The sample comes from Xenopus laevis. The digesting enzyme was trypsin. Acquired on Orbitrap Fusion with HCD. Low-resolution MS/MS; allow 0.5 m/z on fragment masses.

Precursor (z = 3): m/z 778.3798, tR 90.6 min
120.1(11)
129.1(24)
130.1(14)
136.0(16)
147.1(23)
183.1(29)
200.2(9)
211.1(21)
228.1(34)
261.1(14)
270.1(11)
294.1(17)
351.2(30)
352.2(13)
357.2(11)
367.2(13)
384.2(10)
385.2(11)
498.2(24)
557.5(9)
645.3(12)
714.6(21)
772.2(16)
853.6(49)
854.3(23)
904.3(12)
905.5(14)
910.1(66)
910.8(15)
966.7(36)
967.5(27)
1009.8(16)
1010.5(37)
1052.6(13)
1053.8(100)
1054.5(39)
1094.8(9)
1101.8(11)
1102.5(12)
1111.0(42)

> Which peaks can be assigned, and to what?
y_1 147.1; y_2 294.1; y_3 351.2; y_5 645.3; y_11++ 714.6; y_13++ 853.6; y_14++ 910.1; y_15++ 966.7; y_16++ 1009.8; y_17++ 1053.8; y_18++ 1111.0; b_2 228.1; y_1-H2O 129.1; y_7-NH3 905.5; b_2-NH3 211.1; b_4-H2O 384.2; b_4-NH3 385.2; y_4 or b_5-NH3 498.2; F immonium 120.1; Y immonium 136.0

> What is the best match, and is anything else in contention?
LNSSIIYDRDFSYNFFGFK (99%)

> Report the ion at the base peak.
The signal at m/z 1053.8 is annotated y_17++: the last 17 residues (SSIIYDRDFSYNFFGFK), charge 2+.